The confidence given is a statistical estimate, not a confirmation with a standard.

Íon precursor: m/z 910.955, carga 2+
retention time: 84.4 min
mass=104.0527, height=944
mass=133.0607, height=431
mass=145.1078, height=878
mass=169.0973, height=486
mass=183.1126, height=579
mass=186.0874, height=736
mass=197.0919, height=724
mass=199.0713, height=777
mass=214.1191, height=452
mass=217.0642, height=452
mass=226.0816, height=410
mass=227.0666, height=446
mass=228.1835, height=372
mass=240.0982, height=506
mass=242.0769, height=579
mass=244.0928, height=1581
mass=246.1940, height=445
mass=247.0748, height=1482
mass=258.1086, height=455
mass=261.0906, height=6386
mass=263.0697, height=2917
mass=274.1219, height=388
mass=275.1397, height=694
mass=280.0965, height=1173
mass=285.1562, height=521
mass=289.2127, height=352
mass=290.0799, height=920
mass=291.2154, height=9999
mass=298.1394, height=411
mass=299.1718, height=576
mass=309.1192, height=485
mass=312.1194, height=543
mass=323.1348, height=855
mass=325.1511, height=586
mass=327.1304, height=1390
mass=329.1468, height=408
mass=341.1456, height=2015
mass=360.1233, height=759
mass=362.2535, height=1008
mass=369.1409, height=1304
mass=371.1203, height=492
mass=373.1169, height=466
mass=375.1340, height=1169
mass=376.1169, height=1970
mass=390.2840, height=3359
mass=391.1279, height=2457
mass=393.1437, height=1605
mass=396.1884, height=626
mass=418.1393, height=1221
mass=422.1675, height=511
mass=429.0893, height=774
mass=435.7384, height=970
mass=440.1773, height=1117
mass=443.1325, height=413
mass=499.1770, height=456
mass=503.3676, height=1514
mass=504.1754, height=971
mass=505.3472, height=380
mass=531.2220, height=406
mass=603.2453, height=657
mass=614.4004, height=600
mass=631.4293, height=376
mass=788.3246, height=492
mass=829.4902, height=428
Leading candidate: [Acetyl]-AM[Oxidation]DQVNALC[Carbamidomethyl]EQLVK[iTRAQ4plex]
Conf.: very high
Modified residues: acetylation on the N-terminus, oxidation on M2, carbamidomethylation on C9 and an iTRAQ 4-plex tag on K14; Theoretical neutral mass: 1819.8930 Da; Matched intensity: 51%; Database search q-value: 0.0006; Source protein: Exportin-5 (XPO5, Q9HAV4); Location: 2-15; Species: Homo sapiens
Interpreted peaks:
y1: 291.2154
b2: 261.0906
y2: 390.2840
internal M[Oxidation]DQ: 391.1279
b3: 376.1169
y3: 503.3676
internal C[Carbamidomethyl]EQ: 418.1393
b4-CH4SO: 440.1773
b4: 504.1754
imm(M): 104.0527
intact tag: 145.1078
b2-CH4SO: 197.0919
b5: 603.2453
y4-NH3: 614.4004
internal NAL: 299.1718
b3-CH4SO: 312.1194
internal VNA: 285.1562
b7: 788.3246
internal LC[Carbamidomethyl]EQ: 531.2220
y4: 631.4293

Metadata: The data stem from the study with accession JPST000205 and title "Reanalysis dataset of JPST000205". The sample originates from Homo sapiens. Cleavage enzyme: trypsin. The peptides were measured on LTQ Orbitrap Velos.